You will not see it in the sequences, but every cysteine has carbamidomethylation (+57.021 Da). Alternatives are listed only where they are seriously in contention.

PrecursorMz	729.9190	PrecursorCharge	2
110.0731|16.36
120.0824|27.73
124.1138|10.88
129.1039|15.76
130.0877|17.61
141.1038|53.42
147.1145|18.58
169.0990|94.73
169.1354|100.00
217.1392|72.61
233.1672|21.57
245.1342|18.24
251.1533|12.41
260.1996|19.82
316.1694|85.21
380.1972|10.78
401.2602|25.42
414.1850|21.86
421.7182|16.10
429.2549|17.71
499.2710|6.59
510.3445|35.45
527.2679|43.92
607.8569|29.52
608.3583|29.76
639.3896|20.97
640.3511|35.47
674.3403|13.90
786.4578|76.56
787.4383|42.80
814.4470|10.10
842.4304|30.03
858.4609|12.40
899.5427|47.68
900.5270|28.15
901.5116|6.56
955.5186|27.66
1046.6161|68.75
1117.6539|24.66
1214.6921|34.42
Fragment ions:
110.0731	H immonium
120.0824	F immonium
129.1039	y1-H2O
130.0877	y1-NH3
141.1038	internal-PA-CO
147.1145	y1
169.0990	internal-PA
217.1392	a2
245.1342	b2
251.1533	internal-HI
260.1996	y2
316.1694	internal-PAF
380.1972	internal-EHI
414.1850	internal-FEH
429.2549	internal-PAFI
510.3445	y4
527.2679	internal-IFEH
607.8569	y10(2+)
608.3583	y10(2+) 13C
639.3896	y5
786.4578	y6
899.5427	y7
1046.6161	y8
1117.6539	y9
Putative peptide: IMPAFIFEHIIK (near certain)
Calculated monoisotopic mass: 1457.8105 Da
Share of listed intensity explained: 68%
Bond coverage: 9 of 11
Source protein: Syntenin-1 (SDCBP, O00560)
Measured neutral mass: 1457.823 Da
Residues the ladder does not order: I1-M2, H9-I10

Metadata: Sample species: Homo sapiens. Peptide fragmentation: HCD.